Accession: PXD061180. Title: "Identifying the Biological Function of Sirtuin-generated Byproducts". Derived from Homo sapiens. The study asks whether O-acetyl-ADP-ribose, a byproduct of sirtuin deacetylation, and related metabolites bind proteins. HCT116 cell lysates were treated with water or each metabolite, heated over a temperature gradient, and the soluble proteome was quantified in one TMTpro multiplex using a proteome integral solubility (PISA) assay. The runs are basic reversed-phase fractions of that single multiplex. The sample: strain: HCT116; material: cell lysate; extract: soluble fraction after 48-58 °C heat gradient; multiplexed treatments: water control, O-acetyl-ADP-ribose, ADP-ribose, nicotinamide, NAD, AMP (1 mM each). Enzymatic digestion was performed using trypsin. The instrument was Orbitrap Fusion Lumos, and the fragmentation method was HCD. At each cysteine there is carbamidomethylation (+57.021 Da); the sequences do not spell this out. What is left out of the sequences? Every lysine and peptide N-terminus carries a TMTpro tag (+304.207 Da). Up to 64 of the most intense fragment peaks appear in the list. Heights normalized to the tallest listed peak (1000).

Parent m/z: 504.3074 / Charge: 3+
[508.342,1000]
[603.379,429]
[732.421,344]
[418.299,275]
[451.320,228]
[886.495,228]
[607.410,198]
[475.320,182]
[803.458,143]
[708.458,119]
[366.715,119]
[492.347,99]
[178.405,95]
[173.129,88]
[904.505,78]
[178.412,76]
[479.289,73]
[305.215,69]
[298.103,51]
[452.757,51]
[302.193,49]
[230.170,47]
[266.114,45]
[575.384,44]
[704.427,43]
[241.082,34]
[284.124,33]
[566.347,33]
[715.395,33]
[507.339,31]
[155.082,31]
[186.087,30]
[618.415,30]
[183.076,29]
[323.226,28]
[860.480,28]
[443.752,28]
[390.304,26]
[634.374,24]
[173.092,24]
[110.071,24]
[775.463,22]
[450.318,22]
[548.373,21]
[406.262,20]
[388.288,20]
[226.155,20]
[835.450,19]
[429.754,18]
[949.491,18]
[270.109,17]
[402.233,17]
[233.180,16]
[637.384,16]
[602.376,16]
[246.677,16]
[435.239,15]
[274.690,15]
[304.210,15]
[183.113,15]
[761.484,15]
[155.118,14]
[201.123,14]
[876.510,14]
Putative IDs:
* LGQEATVGK [almost certain]
Formula: C54[13C]14H117N13[15N]4O20 | Error: -0.5 ppm | Bonds covered: 8 of 8 | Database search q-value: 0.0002 | Protein: ATP-citrate synthase (ACLY, P53396) | Location: 89-97 | Order not fixed by the main ion series: none
Interpreted peaks:
| m/z | ion |
|---|---|
| 508.342 | y2 |
| 603.379 | b3 |
| 732.421 | b4 |
| 418.299 | b1 |
| 451.320 | y1 |
| 886.495 | b6-H2O |
| 607.410 | y3 |
| 475.320 | b2 |
| 803.458 | b5 |
| 708.458 | y4 |
| 173.129 | internal TV-CO |
| 904.505 | b6 |
| 305.215 | cleaved tag |
| 575.384 | a3 |
| 704.427 | a4 |
| 715.395 | b4-NH3 |
| 155.082 | internal AT-H2O |
| 186.087 | internal GQ |
| 390.304 | a1 |
| 173.092 | internal AT |
| 775.463 | a5 |
| 304.210 | y3²⁺ |
| 183.113 | internal TV-H2O |
| 761.484 | y5-H2O |
| 201.123 | internal TV |
| 876.510 | a6 |